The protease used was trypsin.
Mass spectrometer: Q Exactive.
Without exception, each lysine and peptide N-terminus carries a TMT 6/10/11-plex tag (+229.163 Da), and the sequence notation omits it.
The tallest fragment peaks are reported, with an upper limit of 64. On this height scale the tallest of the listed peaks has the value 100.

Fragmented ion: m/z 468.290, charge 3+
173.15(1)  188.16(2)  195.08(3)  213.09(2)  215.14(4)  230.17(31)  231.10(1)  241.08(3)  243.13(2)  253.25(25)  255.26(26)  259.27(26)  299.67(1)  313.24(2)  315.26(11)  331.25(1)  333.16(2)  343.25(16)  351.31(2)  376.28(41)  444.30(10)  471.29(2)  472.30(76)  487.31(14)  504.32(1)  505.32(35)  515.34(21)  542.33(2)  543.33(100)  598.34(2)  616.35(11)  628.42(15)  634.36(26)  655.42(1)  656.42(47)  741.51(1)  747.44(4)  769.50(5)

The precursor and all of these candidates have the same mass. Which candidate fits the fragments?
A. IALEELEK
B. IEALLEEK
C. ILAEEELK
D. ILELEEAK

Option B, IEALLEEK.

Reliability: high, 99%
Fragment matches: 215.14 [LE-CO internal]; 230.17 [whole tag]; 243.13 [LE internal]; 315.26 [a1]; 343.25 [b1]; 376.28 [y1]; 444.30 [a2]; 472.30 [b2]; 487.31 [y2-H2O]; 505.32 [y2]; 515.34 [a3]; 543.33 [b3]; 616.35 [y3-H2O]; 628.42 [a4]; 634.36 [y3]; 656.42 [b4]; 741.51 [a5]; 747.44 [y4]; 769.50 [b5]